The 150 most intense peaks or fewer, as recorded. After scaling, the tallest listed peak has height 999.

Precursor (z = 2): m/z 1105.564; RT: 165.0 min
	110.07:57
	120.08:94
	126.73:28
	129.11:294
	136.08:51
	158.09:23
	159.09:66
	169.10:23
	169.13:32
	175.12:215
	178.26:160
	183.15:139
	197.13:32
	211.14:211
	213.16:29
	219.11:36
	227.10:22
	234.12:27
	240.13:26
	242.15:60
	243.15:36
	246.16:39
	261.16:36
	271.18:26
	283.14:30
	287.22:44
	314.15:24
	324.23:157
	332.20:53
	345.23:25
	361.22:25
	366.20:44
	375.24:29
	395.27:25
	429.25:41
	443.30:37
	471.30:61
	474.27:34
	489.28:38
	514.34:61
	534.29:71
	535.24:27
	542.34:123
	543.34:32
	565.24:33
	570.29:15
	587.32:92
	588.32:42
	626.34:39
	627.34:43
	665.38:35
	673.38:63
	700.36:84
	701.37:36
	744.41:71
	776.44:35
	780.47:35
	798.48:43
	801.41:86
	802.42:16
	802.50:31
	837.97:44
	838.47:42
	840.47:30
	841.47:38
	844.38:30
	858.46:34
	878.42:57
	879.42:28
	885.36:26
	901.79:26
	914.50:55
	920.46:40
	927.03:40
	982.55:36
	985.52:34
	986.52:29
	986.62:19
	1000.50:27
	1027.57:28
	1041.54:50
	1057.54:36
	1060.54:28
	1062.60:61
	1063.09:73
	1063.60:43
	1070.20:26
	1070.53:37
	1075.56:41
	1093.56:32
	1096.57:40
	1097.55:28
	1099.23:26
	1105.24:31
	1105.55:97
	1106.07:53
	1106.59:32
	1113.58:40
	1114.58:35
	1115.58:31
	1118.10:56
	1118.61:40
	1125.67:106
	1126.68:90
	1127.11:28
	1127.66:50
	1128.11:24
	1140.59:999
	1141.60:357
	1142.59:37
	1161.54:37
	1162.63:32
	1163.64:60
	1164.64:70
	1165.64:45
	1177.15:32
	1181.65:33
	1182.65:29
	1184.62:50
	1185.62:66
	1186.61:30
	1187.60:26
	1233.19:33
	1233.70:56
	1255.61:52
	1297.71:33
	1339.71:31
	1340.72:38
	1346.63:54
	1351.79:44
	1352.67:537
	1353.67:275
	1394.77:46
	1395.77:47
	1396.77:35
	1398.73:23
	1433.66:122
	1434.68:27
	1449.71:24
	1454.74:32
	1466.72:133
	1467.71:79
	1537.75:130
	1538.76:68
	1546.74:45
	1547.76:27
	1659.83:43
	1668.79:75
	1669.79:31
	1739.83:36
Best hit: PIIFAMANPDPEITPEEVAR, probability 99%
Calculated mass: 2209.1089 Da | Matched intensity: 49% | Protein match: Malate dehydrogenase (Oxaloacetate-decarboxylating) protein (tme, Q2KD75) | Order taken from the database: P1-I2, P11-E12, P15-E16
Identified fragments: 1140.59 -> y10, 1352.67 -> y12, 1141.60 -> y10 isotope, 1353.67 -> y12 isotope, 175.12 -> y1, 211.14 -> b2, 324.23 -> b3, 183.15 -> a2, 1466.72 -> y13, 1537.75 -> y14, 542.34 -> b5, 120.08 -> immonium F, 801.41 -> y7, 700.36 -> y6, 1467.71 -> y13 isotope, 1668.79 -> y15, 744.41 -> b7, 1538.76 -> y14 isotope, 673.38 -> b6, 514.34 -> a5, 471.30 -> b4, 914.50 -> y8, 332.20 -> internal IFA, 1255.61 -> y11, 246.16 -> y2, 443.30 -> a4, 1070.53 -> b10, 219.11 -> internal FA, 701.37 -> y6 isotope, 261.16 -> internal IF, 1739.83 -> y16, 474.27 -> y4, 858.46 -> b8, 543.34 -> b5 isotope, 1669.79 -> y15 isotope, 1000.50 -> y18++, 345.23 -> y3, 158.09 -> y1-NH3, 227.10 -> internal PE

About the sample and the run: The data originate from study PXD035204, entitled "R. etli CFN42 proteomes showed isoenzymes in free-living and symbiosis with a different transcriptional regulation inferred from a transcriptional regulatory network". Species sampled: Rhizobium etli CFN 42. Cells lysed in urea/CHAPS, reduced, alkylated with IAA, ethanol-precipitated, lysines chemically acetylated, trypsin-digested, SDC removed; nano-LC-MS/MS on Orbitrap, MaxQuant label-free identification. The sample: strain: CFN42; material: free-living cells; setting: free-living culture; time: 6 h growth; medium: minimal medium with ammonium chloride and succinate. Digested with trypsin. The peptide ions were fragmented by HCD; the mass spectrometer was LTQ.